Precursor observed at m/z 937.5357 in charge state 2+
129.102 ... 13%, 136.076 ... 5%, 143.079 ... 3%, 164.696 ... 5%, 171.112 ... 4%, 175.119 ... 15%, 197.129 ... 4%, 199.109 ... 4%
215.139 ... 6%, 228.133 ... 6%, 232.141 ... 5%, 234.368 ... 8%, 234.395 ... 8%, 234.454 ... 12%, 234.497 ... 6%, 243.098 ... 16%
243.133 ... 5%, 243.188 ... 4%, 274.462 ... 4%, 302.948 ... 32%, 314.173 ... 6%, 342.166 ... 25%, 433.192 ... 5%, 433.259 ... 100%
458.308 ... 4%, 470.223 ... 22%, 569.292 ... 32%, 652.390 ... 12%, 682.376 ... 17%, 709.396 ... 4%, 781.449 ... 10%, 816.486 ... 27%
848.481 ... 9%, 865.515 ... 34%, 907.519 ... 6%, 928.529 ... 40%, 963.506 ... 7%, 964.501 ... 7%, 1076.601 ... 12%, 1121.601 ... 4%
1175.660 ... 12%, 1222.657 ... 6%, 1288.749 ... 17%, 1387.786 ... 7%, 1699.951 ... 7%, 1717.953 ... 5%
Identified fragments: 171.112 = int(LG), 175.119 = y1, 228.133 = int(VQ), 232.141 = y2, 243.098 = b2, 314.173 = a3, 342.166 = b3, 433.259 = y8(2+), 458.308 = y4, 470.223 = b4, 569.292 = b5, 652.390 = y6, 682.376 = b6, 781.449 = b7, 816.486 = y15(2+), 848.481 = y8-17, 865.515 = y8, 928.529 = precursor-18(2+), 963.506 = y9-17, 964.501 = y9-17+i, 1076.601 = y10-17, 1175.660 = y11-17, 1288.749 = y12-17, 1699.951 = b16
Rank 1: [Acetyl]-AEVQVLVLDGRGHLLGR, confident, 99%
Molecular formula: C82H140N26O24; Theoretical neutral mass: 1873.0534 Da; Error: +1.8 ppm; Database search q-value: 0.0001; Source protein: Large ribosomal subunit protein uL13 (RPL13A, P40429); Protein positions: 2-18; Species: Homo sapiens; Neutral mass: 1873.057 Da

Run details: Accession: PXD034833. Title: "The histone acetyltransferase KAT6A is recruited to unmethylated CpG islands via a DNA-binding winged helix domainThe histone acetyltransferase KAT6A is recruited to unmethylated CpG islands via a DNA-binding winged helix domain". Organism of origin: Homo sapiens. For digestion, trypsin was used. Instrument: Q Exactive HF; fragmentation: HCD.